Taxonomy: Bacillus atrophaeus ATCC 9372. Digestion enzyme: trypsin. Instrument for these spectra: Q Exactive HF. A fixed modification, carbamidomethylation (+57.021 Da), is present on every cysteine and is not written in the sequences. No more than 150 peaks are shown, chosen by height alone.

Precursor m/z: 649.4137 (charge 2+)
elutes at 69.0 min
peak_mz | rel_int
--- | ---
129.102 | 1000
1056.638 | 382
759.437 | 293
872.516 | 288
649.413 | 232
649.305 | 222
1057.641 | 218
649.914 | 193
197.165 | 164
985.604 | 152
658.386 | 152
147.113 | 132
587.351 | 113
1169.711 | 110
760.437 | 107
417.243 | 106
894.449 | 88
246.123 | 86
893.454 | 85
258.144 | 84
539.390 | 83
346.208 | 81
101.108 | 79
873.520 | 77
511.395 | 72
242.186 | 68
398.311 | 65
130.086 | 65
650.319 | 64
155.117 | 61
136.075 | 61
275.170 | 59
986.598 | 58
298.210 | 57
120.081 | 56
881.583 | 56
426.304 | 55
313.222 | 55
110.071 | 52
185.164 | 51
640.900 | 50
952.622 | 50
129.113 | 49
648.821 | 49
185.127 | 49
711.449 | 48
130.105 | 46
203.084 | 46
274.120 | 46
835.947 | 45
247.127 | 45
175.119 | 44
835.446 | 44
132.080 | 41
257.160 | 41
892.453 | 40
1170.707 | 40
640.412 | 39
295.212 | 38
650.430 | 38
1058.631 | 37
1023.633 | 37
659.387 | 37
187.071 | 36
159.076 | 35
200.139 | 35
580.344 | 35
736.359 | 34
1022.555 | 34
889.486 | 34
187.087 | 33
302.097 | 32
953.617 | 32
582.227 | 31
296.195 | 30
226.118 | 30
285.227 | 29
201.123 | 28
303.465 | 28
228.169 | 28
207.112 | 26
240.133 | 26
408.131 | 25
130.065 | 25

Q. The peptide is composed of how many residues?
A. 13 amino acid residues.

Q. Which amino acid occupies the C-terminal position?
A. Lysine, K.

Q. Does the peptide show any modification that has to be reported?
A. Nope.

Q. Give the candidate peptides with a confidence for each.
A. KIALLTAGLAAQK [0.99]

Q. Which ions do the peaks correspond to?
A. 101.108 a1; 129.102 y1-H2O; 130.086 y1-NH3; 147.113 y1; 185.127 int. IA; 242.186 b2; 257.160 y2-H2O; 258.144 y2-NH3; 275.170 y2; 285.227 a3; 295.212 b3-H2O; 296.195 b3-NH3; 298.210 int. IAL; 313.222 b3; 346.208 y3; 398.311 a4; 417.243 y4; 426.304 b4; 511.395 a5; 539.390 b5; 587.351 y6; 640.412 parent-H2O^2; 640.900 parent-NH3^2; 649.413 parent^2; 649.914 parent^2 isotope; 658.386 y7; 659.387 y7 isotope; 759.437 y8; 760.437 y8 isotope; 872.516 y9; 873.520 y9 isotope; 881.583 b9; 952.622 b10; 953.617 b10 isotope; 985.604 y10; 1056.638 y11; 1057.641 y11 isotope; 1169.711 y12; 1170.707 y12 isotope

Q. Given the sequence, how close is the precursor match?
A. The m/z should be 649.4137 in theory, so the error is -0.1 ppm.

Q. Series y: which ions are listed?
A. y1, y2, y3, y4, y6, y7, y8, y9, y10, y11 and y12.